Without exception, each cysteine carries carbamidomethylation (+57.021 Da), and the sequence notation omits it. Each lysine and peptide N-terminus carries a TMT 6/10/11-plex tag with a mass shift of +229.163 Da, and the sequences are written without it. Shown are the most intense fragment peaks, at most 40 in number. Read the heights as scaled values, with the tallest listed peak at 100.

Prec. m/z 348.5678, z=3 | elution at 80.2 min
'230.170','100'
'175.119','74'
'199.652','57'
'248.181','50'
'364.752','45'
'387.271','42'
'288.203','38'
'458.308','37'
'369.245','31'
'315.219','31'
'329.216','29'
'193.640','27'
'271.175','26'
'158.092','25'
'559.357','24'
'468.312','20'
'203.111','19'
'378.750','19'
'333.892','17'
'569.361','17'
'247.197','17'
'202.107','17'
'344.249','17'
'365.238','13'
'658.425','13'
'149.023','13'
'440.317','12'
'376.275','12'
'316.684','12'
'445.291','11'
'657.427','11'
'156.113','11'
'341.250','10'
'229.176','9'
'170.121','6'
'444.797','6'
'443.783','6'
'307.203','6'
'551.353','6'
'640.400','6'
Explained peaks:
158.092 → y1-NH3
175.119 → y1
193.640 → b1(2+)
230.170 → whole tag
271.175 → y2-NH3
288.203 → y2
329.216 → b4(2+)
378.750 → b5(2+)
387.271 → y3
458.308 → y4
468.312 → b2-NH3
559.357 → y5
569.361 → b3-NH3
640.400 → b4-NH3
657.427 → b4
658.425 → y6
Peptide call: RVTAVLR
Estimated probability: 0.99
Modified residues: only the fixed ones
Chemical formula: C43[13C]4H87N14[15N]O11
Theoretical neutral mass: 1042.6814 Da
Precursor mass error: +0.2 ppm
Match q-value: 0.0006
From protein: Nesprin-2 (SYNE2, Q8WXH0)
Species: Homo sapiens
Residues whose order the peaks leave open: none

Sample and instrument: Sample source (organism): Homo sapiens. The protein sample was treated with trypsin for digestion. The peptide ions were fragmented by HCD; the mass spectrometer was Q Exactive.